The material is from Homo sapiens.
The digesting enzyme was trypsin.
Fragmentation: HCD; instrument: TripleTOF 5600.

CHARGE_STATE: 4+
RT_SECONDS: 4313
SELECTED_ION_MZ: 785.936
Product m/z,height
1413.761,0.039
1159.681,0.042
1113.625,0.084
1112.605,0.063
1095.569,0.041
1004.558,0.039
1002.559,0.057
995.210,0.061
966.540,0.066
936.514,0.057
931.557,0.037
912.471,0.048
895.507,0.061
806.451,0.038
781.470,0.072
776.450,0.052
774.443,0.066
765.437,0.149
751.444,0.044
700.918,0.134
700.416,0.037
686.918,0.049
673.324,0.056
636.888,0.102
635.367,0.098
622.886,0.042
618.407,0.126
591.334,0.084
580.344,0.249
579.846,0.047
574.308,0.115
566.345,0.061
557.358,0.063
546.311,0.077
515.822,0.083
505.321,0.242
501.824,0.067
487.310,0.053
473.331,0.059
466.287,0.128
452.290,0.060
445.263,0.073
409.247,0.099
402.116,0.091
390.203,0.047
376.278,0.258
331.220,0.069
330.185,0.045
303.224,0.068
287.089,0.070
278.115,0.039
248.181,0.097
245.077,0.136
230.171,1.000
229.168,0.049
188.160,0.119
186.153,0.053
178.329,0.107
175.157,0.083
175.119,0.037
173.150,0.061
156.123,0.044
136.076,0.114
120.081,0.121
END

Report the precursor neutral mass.
3139.715 Da, obtained as 4 × (m/z − 1.00728).

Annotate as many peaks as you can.
y1 +K(tmt): 376.278
y2 +E: 505.321
y3 +I: 618.407
y4 +Y: 781.470
y5 +N: 895.507
y7 +FA: 1113.625
y8²⁺ +R: 635.367
y11²⁺ +LND: 806.451
b1 +(tmt)-T: 331.220
b2 +N: 445.263
b3 +E: 574.308
b4²⁺ +K(tmt): 466.287
b5²⁺ +V: 515.822
b6 +E: 1159.681
b6²⁺: 580.344
b7²⁺ +L: 636.888
b8²⁺ +Q: 700.918
b9²⁺ +E: 765.437
b12²⁺ +LND: 936.514
y2-H2O: 487.310
a1: 303.224
a3: 546.311
NY internal: 278.115
Imm-F: 120.081
Imm-Y: 136.076
tag ion: 230.171

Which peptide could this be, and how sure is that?
(tmt)-TNEK(tmt)VELQELNDRFANYIEK(tmt)
How sure: confident, 99%

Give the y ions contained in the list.
y1, y2, y3, y4, y5, y7, y8 and y11.

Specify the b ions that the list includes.
b1, b2, b3, b4, b5, b6, b7, b8, b9 and b12.

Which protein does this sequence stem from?
Desmin (DES, P17661), residues 106 to 125.